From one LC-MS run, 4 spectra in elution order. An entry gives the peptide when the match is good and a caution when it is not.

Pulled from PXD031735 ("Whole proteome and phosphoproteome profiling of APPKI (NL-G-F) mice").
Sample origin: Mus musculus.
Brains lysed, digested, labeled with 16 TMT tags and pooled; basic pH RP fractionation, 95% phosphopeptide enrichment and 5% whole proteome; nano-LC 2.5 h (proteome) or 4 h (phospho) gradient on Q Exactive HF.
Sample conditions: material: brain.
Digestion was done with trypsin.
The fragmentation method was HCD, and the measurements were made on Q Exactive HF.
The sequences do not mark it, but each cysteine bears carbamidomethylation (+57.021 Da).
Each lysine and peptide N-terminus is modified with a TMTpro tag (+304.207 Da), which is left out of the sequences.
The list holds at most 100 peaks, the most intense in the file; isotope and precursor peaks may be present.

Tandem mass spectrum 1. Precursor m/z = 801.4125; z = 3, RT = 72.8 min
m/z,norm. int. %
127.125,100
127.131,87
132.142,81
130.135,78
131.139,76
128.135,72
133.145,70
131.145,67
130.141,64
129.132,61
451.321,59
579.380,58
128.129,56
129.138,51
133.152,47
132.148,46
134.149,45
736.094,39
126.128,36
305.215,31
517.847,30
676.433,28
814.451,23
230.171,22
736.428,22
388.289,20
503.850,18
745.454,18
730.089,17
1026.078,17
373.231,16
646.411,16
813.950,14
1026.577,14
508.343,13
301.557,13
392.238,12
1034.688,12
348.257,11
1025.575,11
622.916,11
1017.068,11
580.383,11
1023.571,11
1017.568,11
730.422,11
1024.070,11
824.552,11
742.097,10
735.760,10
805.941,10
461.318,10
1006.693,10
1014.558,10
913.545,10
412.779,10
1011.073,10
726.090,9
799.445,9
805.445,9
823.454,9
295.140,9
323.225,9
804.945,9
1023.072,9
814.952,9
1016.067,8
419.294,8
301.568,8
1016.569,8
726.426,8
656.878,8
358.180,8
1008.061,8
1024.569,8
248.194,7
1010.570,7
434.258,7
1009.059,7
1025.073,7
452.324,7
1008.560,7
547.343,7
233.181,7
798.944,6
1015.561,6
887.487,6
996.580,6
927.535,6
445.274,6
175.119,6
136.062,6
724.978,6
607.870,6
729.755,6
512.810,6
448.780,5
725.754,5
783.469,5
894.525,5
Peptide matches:
#1 RGALS(ph)SS(ph)LRDLSDAGK at M+1 (less likely, 35%)
#2 RGALS(ph)S(ph)SLRDLSDAGK at M+1 (less likely, 25%)
#3 RGALSS(ph)S(ph)LRDLSDAGK at M+1 (less likely, 15%)
#4 anything else (less likely, 25%)
Identified fragments for the leading candidate:
ion	m/z
reporter	126.128
reporter	127.125
reporter	127.131
reporter	128.129
reporter	128.135
reporter	129.132
reporter	129.138
reporter	130.135
reporter	130.141
reporter	131.139
reporter	131.145
reporter	132.142
reporter	132.148
reporter	133.145
reporter	133.152
reporter	134.149
whole tag	305.215
y1	451.321
y1 iso1	452.324
b1	461.318
y2	508.343
y3	579.380
y3 iso1	580.383
y6	894.525

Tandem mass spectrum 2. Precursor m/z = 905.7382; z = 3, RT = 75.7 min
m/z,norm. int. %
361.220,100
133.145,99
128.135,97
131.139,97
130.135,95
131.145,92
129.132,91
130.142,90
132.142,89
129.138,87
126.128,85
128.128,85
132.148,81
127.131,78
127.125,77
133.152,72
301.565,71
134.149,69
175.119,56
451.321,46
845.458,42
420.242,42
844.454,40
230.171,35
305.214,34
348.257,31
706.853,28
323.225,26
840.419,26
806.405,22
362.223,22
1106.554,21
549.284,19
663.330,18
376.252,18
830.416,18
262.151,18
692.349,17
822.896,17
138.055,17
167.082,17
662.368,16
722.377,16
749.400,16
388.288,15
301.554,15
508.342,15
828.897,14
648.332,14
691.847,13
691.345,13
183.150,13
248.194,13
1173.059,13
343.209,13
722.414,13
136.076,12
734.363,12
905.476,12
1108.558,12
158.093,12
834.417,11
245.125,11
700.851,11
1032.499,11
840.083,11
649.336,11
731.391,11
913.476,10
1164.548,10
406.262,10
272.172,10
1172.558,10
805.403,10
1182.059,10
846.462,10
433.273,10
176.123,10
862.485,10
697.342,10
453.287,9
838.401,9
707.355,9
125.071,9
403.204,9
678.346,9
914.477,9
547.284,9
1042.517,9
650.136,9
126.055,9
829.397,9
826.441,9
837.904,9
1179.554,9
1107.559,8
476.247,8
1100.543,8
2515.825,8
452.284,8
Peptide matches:
#1 DELSLEDS(ph)SRGES(ph)PVTADVSR at M+2 (about even, 50%)
#2 DELSLEDSS(ph)RGES(ph)PVTADVSR at M+2 (about even, 50%)
Identified fragments for the leading candidate:
ion	m/z
reporter	126.128
reporter	127.125
reporter	127.131
reporter	128.128
reporter	128.135
reporter	129.132
reporter	129.138
reporter	130.135
reporter	130.142
reporter	131.139
reporter	131.145
reporter	132.142
reporter	132.148
reporter	133.145
reporter	133.152
reporter	134.149
y1-NH3	158.093
y1	175.119
y1 iso1	176.123
y2-NH3	245.125
y2	262.151
whole tag	305.214
y3-H2O	343.209
y3	361.220
y3 iso1	362.223
b1	420.242
y4	476.247
y5	547.284
b2	549.284
y6	648.332
y6 iso1	649.336
b3	662.368
b4-H2O	731.391
b4	749.400
y8-H2O	826.441
y8	844.454
y8 iso1	845.458
y8 iso2	846.462
b5	862.485
y9-H3PO4	913.476
y9-H3PO4 iso1	914.477
y10-H3PO4	1042.517
b7	1106.554
b7 iso1	1107.559
b7 iso2	1108.558

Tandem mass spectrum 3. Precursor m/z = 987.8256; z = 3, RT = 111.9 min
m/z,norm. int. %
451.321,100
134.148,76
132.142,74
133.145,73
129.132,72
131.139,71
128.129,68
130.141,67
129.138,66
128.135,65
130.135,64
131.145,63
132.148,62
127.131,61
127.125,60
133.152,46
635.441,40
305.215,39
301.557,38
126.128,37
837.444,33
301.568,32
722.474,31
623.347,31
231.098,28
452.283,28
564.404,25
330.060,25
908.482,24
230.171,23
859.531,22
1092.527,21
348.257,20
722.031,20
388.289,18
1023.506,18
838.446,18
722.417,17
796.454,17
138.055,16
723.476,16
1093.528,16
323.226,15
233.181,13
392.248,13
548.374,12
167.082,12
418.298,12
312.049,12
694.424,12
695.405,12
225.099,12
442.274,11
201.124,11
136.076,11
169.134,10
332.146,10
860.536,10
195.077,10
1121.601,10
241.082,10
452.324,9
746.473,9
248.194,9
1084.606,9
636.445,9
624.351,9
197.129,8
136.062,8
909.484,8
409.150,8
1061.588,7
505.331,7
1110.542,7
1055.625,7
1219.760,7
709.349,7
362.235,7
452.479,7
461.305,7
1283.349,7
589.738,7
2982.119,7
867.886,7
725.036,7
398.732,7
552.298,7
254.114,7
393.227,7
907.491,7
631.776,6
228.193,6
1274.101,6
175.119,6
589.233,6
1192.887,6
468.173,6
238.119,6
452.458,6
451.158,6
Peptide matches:
#1 FGNVDADS(ph)PVEETIQDHSALK at M+1 (more likely than not, 70%)
#2 FGNVDADSPVEET(ph)IQDHSALK at M+1 (less likely, 30%)
Identified fragments for the leading candidate:
ion	m/z
reporter	126.128
reporter	127.125
reporter	127.131
reporter	128.129
reporter	128.135
reporter	129.132
reporter	129.138
reporter	130.135
reporter	130.141
reporter	131.139
reporter	131.145
reporter	132.142
reporter	132.148
reporter	133.145
reporter	133.152
reporter	134.148
whole tag	305.215
y1	451.321
b1	452.283
y1 iso1	452.324
y2	564.404
b3	623.347
b3 iso1	624.351
y3	635.441
y3 iso1	636.445
a4	694.424
b4	722.417
y4	722.474
y4 iso1	723.476
b5	837.444
b5 iso1	838.446
y5	859.531
y5 iso1	860.536
b6	908.482
b6 iso1	909.484
b7	1023.506
y7-H2O	1084.606
b8-H3PO4	1092.527
b8-H3PO4 iso1	1093.528

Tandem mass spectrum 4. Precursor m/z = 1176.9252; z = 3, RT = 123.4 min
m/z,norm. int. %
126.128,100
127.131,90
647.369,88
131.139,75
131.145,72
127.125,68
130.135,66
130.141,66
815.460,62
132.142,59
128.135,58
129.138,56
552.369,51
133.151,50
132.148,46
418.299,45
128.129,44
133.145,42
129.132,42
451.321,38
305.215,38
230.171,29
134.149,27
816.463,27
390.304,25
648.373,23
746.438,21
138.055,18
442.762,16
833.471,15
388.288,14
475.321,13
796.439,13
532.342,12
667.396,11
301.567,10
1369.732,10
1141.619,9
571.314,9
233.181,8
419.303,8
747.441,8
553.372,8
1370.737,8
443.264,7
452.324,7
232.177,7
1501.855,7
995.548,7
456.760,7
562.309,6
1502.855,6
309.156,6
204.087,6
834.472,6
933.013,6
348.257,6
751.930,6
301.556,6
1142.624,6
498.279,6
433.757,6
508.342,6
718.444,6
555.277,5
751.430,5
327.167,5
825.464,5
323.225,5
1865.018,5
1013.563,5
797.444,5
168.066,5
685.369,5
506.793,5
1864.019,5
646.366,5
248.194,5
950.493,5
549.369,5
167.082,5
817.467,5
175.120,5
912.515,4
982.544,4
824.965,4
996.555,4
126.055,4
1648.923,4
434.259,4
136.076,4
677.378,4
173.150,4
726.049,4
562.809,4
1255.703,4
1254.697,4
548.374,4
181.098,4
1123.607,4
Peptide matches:
#1 LGGDVSPT(ph)QIDVSQFGS(ph)FKEDTK at M+1 (about even, 55%)
#2 LGGDVS(ph)PTQIDVSQFGS(ph)FKEDTK at M+1 (about even, 45%)
Identified fragments for the leading candidate:
ion	m/z
reporter	126.128
reporter	127.125
reporter	127.131
reporter	128.129
reporter	128.135
reporter	129.132
reporter	129.138
reporter	130.135
reporter	130.141
reporter	131.139
reporter	131.145
reporter	132.142
reporter	132.148
reporter	133.145
reporter	133.151
reporter	134.149
whole tag	305.215
a1	390.304
b1	418.299
b1 iso1	419.303
y1	451.321
y1 iso1	452.324
b2	475.321
b3	532.342
y2	552.369
y2 iso1	553.372
b4	647.369
b4 iso1	648.373
y3	667.396
int KED	677.378
a5	718.444
b5	746.438
b5 iso1	747.441
y8-H3PO4²⁺	751.430
y8-H3PO4²⁺ iso1	751.930
y4	796.439
y4 iso1	797.444
b6-H2O	815.460
b6-H2O iso1	816.463
b6-H2O iso2	817.467
y9-H3PO4²⁺	824.965
y9-H3PO4²⁺ iso1	825.464
b6	833.471
b6 iso1	834.472
b7-H2O	912.515
b8-H3PO4	1013.563
b9-H3PO4	1141.619
b9-H3PO4 iso1	1142.624
b10-H3PO4	1254.697
b10-H3PO4 iso1	1255.703
b11-H3PO4	1369.732
b11-H3PO4 iso1	1370.737
y8-H3PO4	1501.855
y8-H3PO4 iso1	1502.855
y9-H3PO4	1648.923
y11-H3PO4	1864.019
y11-H3PO4 iso1	1865.018